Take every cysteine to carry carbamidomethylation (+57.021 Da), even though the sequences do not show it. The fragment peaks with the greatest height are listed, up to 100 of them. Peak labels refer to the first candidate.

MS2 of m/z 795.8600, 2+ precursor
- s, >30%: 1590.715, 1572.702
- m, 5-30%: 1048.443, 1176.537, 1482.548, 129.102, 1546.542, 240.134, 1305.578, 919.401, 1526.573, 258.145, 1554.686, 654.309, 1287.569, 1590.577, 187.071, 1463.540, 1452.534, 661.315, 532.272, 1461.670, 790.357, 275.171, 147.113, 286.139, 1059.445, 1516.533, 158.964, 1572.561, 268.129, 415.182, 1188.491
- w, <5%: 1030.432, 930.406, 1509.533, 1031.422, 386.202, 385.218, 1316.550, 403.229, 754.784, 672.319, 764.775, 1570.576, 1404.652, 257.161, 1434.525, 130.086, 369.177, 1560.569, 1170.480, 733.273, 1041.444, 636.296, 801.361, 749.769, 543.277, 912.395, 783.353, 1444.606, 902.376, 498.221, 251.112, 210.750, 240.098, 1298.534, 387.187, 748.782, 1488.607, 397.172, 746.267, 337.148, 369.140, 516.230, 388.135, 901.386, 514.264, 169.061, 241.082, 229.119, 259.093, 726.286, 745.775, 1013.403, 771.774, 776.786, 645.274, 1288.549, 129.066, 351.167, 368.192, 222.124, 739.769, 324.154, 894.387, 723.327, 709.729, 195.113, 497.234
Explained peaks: 147.113 (y1), 275.171 (y2), 403.229 (y3), 532.272 (y4), 661.315 (y5), 790.357 (y6), 919.401 (y7), 1048.443 (y8), 1176.537 (y9), 1305.578 (y10), 1404.652 (y11), 1461.670 (y12), 187.071 (b2), 286.139 (b3), 415.182 (b4), 543.277 (b5), 672.319 (b6), 801.361 (b7), 930.406 (b8), 1059.445 (b9), 1188.491 (b10), 1316.550 (b11), 1444.606 (b12), 129.102 (y1-H2O), 130.086 (y1-NH3), 257.161 (y2-H2O), 385.218 (y3-H2O), 386.202 (y3-NH3), 514.264 (y4-H2O), 901.386 (y7-H2O), 902.376 (y7-NH3), 1030.432 (y8-H2O), 1031.422 (y8-NH3), 1287.569 (y10-H2O), 1288.549 (y10-NH3), 169.061 (b2-H2O), 268.129 (b3-H2O), 397.172 (b4-H2O), 654.309 (b6-H2O), 783.353 (b7-H2O), 912.395 (b8-H2O), 1041.444 (b9-H2O), 1170.480 (b10-H2O), 1298.534 (b11-H2O), 258.145 (a3), 387.187 (a4), 1590.715 (precursor), 229.119 (VE internal), 241.082 (EE-H2O internal), 259.093 (EE internal), 388.135 (EEE internal), 516.230 (EKEE internal)
Leading candidate: EGVEKEEEEEQQK
Confidence: almost certain, 99%
Modified residues: none
Formula: C64H103N17O30
Precursor error: -0.1 ppm
From protein: NADH-quinone oxidoreductase subunit J (nuoJ, A0A060HIP7)
Residues: 162-174
Taxon: Nitrososphaera viennensis
Neutral mass: 1589.705 Da
Order taken from the database: none

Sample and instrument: Derived from Nitrososphaera viennensis EN76. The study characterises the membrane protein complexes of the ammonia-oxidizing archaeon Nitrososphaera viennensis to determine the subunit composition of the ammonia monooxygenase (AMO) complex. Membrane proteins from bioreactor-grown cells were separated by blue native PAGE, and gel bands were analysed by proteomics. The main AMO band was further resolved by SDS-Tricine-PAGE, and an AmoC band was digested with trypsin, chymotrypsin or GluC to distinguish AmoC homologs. Membrane fractions were isolated by ultracentrifugation, solubilised with DDM and separated by 3-12% BN-PAGE or 15% SDS-Tricine-PAGE. Gel bands were reduced, alkylated and digested with trypsin, chymotrypsin or GluC, then desalted on C18 StageTips. Analysis by nanoLC-MS/MS on a Q Exactive HF-X with HCD. Recorded for this sample: strain: EN76; material: membrane fraction; medium: freshwater medium with ammonium chloride and pyruvate; setting: continuous bioreactor culture; extract: n-dodecyl-beta-D-maltoside solubilised membrane proteins, gel bands. The digestion used trypsin. Fragment m/z values are singly charged equivalents where a charge could be assigned, and as recorded otherwise.